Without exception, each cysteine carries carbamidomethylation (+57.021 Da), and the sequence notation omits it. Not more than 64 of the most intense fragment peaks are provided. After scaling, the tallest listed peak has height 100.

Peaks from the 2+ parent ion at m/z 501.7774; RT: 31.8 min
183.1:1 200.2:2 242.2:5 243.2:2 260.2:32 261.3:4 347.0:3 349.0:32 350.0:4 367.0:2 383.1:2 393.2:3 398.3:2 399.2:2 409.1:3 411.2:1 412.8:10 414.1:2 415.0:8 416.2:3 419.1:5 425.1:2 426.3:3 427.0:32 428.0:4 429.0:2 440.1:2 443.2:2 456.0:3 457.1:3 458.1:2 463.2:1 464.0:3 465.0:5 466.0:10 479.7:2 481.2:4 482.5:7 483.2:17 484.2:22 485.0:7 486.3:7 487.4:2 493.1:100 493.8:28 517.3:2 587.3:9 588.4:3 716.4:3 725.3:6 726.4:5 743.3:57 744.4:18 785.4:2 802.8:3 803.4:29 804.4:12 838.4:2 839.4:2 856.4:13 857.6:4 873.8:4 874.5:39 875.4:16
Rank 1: KASETPELK
Confidence: confident, 99%
PTMs: none; Monoisotopic mass: 1001.5393 Da; Error: +0.9 ppm; Share of listed intensity explained: 63%; Cleavages seen: 7 of 8; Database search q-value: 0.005; Protein match: Glyceraldehyde-3-phosphate dehydrogenase (gap, P46795); Position in protein: 265-273; Taxon: Borreliella burgdorferi; Observed mass: 1001.540 Da
Matched peaks: 183.1 b2-NH3, 242.2 y2-H2O, 260.2 y2, 399.2 b4-NH3, 416.2 b4, 486.3 y4, 487.4 y4 iso1, 493.1 p-H2O++, 493.8 p-NH3++, 517.3 b5, 587.3 y5, 588.4 y5 iso1, 716.4 y6, 725.3 b7-H2O, 743.3 b7, 744.4 b7 iso1, 785.4 y7-H2O, 803.4 y7, 804.4 y7 iso1, 838.4 b8-H2O, 856.4 b8, 857.6 b8 iso1, 874.5 y8, 875.4 y8 iso1

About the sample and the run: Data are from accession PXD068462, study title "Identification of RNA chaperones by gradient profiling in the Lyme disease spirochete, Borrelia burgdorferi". Sample from Borreliella burgdorferi. Sample conditions: run type: fraction series; strain: B31-5A4; material: cell lysate; medium: BSK-II medium; extract: glycerol gradient 10-40% fraction; fraction: fraction 4. The protein sample was treated with trypsin for digestion. Peptides were fragmented with CID and the spectra were recorded on LTQ Orbitrap Velos. Fragment masses are of low resolution, good to about 0.5 m/z.